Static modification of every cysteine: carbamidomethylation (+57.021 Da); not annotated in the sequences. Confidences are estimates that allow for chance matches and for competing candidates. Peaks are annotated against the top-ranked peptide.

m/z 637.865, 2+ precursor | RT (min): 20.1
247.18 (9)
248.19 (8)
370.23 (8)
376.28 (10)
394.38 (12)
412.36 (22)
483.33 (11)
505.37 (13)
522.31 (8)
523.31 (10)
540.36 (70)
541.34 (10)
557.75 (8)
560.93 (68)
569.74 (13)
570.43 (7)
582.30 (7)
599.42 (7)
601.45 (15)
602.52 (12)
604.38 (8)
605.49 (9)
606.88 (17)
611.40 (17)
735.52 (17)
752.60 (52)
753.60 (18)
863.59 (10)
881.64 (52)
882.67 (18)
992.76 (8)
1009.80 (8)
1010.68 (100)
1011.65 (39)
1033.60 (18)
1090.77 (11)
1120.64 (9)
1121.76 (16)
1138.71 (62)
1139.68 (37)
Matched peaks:
mz,ion
412.36,y3
540.36,y4
752.60,y6
881.64,y7
1010.68,y8
1138.71,y9
394.38,b3
523.31,b4
735.52,b6
863.59,b7
1090.77,b9
522.31,y4-H2O
992.76,y8-H2O
1120.64,y9-H2O
1121.76,y9-NH3
560.93,y9-H2O(2+)
247.18,b2-H2O
376.28,b3-H2O
505.37,b4-H2O
541.34,y4 isotope
753.60,y6 isotope
882.67,y7 isotope
1011.65,y8 isotope
1139.68,y9 isotope
First choice: K(+8.01)QEELVQQVR(+10.01), very strong
Modified residues: a heavy SILAC label on K1 and a heavy SILAC label on R10 | Intensity explained: 80% | Bonds covered: 7 of 9 | Source protein: Methyl-CpG-binding domain protein 3 (Mbd3, Q9Z2D8) | Residues: 227-236 | Species: Mus musculus | Neutral mass: 1273.715 Da

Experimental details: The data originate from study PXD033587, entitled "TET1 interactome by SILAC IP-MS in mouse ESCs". The analysed material came from Mus musculus. Sample conditions: material: embryonic stem cells; silac mix: empty vector IP (light) vs Tet1 FLAG IP (heavy). The peptides come from proteins digested with trypsin. Spectra were recorded on LTQ Orbitrap Velos using CID fragmentation. Low-resolution MS/MS; allow 0.5 m/z on fragment masses.